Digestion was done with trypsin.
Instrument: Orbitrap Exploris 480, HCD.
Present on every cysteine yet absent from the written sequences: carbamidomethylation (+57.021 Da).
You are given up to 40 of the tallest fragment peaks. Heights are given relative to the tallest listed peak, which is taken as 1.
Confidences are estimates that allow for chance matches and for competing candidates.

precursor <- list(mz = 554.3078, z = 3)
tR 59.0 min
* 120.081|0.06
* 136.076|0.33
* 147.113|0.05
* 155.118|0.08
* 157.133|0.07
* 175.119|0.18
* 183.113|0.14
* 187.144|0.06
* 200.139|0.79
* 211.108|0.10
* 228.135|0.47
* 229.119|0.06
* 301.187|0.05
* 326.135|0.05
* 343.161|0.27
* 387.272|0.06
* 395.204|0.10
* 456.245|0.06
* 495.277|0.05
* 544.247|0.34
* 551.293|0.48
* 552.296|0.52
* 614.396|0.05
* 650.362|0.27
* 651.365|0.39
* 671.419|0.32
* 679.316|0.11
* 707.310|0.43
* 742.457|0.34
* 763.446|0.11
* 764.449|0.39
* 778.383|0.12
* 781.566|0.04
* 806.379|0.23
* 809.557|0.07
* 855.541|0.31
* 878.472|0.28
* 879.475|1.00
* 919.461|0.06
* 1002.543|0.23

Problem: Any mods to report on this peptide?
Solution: None.

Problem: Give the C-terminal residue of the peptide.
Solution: Arginine, R.

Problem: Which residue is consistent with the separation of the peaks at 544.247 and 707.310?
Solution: The difference is 163.063, which corresponds to tyrosine (Y), residue mass 163.063.

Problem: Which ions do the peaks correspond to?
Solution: 136.076 (Y immonium), 175.119 (y1), 387.272 (y3), 544.247 (b5), 614.396 (y5), 671.419 (y6), 679.316 (a6), 707.310 (b6), 742.457 (y7), 778.383 (a7), 806.379 (b7), 855.541 (y8), 919.461 (b8)

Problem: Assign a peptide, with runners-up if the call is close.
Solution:
- RSDGQYVLAGNILVR	confident, 99%
Another precursor seems to contribute: NLDLVGVGYR, 2+, precursor 553.30. Ions: 228.135 (b2), 343.161 (b3), 395.204 (y3), 456.245 (b4), 551.293 (y5), 650.362 (y6), 763.446 (y7), 878.472 (y8)